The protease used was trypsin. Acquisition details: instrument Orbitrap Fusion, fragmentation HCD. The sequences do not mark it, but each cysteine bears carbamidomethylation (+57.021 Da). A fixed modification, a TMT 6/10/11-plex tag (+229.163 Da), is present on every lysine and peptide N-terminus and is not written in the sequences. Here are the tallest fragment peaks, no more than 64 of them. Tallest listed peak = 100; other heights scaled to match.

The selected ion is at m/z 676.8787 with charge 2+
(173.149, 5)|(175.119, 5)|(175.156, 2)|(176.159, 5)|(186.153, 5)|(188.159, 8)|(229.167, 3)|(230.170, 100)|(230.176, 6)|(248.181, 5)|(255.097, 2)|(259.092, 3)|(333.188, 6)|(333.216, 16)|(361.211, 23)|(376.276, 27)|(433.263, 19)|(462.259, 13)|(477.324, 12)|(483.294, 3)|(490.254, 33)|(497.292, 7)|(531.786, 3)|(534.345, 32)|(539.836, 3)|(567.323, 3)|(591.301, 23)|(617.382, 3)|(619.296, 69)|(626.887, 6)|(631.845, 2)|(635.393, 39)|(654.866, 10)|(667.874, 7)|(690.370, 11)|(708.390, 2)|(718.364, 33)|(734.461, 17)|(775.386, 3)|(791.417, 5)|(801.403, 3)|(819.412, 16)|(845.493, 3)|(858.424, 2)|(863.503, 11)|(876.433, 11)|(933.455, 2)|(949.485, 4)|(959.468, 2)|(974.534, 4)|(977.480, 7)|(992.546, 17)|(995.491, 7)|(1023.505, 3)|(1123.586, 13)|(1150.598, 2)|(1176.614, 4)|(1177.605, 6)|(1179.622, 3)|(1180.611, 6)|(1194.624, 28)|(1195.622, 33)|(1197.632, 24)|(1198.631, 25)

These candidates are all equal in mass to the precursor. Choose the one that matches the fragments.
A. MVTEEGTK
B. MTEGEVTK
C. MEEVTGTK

C = MEEVTGTK. Looking at matched b and y ions, we get 9 for A, 8 for B and 14 for C.

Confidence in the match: almost certain, 99%
Assignments:
230.170: tag ion
259.092: internal-EE
333.216: a1
361.211: b1
376.276: y1
462.259: a2
477.324: y2
490.254: b2
534.345: y3
591.301: a3
617.382: y4-H2O
619.296: b3
635.393: y4
667.874: precursor-H2O(2+)
690.370: a4
718.364: b4
734.461: y5
791.417: a5
801.403: b5-H2O
819.412: b5
845.493: y6-H2O
858.424: b6-H2O
863.503: y6
876.433: b6
949.485: a7
959.468: b7-H2O
974.534: y7-H2O
977.480: b7
992.546: y7